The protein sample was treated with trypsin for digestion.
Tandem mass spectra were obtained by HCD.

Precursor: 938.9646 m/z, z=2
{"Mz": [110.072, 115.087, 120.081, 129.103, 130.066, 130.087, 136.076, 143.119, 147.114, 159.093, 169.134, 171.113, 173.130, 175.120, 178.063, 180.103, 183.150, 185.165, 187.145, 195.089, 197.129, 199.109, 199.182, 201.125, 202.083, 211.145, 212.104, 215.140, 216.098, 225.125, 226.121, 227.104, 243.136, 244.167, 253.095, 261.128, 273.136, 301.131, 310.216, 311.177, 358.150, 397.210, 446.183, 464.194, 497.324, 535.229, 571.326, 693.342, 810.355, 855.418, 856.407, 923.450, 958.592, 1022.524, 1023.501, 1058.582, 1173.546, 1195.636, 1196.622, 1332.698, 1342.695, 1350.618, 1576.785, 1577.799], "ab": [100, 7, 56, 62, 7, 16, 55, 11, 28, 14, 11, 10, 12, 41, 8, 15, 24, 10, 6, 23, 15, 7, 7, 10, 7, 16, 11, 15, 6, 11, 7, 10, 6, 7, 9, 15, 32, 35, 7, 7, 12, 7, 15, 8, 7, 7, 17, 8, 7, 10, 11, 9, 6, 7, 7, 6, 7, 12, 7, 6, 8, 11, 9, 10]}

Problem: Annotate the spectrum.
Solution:
ion	m/z
y1 +K	147.114
y3 +SY	397.210
y7	855.418
y11	1195.636
y12 +F	1342.695
y14 +YA	1576.785
b2 +HY	301.131
b3 +Y	464.194
b4 +A	535.229
b7 +FGA	810.355
b8 +L	923.450
b9 +V	1022.524
y1-H2O	129.103
y1-NH3	130.087
b3-H2O	446.183
a2	273.136
internal LS-CO	173.130
internal LS	201.125
internal EL-CO	215.140
internal EL-H2O	225.125
internal EL	243.136
imm H	110.072
imm F	120.081
imm Y	136.076
y14 iso1	1577.799

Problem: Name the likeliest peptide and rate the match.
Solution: HYYAFGALVSEELSYK
Reliability: 0.90

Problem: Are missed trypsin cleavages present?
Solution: None present.